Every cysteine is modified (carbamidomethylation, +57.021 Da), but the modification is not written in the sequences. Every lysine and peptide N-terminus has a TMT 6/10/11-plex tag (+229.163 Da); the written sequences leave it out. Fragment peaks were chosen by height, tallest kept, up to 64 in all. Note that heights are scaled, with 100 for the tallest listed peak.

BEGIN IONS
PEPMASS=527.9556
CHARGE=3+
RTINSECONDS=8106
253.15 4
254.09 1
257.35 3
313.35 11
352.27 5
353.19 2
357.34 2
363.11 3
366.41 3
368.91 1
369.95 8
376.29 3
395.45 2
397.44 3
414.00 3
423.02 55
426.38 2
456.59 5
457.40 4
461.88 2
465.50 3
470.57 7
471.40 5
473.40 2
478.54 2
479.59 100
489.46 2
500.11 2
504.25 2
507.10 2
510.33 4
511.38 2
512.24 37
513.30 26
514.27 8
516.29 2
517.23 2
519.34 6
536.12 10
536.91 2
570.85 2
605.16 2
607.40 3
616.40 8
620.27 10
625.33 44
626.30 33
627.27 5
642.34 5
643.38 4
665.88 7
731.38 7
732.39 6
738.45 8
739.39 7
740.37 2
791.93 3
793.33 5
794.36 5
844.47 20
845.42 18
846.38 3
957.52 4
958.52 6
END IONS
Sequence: STPTDLILCVPH 99%
Modifications: only the fixed ones
Share of listed intensity explained: 56%
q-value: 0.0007
Protein: Cytoskeleton-associated protein 5 (CKAP5, Q14008)
Residues: 1011-1022
Taxon: Homo sapiens
Neutral mass: 1580.845 Da
Peptide ends: one end was not made by the enzyme
Order not fixed by the main ion series: S1-T4, P11-H12
Annotation:
y2	253.15
y3	352.27
y4	512.24
y5	625.33
y5^2	313.35
y6	738.45
y7^2	426.38
b4	616.40
b5	731.38
b6	844.47
b6^2	423.02
b7	957.52
b7^2	479.59
b8^2	536.12

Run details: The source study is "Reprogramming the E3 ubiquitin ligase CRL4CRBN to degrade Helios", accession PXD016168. The sample was taken from Homo sapiens. Conditions of this sample: run type: fraction series; strain: Jurkat; material: cells; health: T-cell acute lymphoblastic leukemia cell line; time: 4 hours; tmt channels: vehicle (DMSO) x3, ALV1 1 µM, ALV2 1 µM; fraction: 5. Protein digestion was performed with trypsin. Spectra from Orbitrap Fusion Lumos, fragmentation method CID. Expect fragment mass errors of up to 0.5 m/z.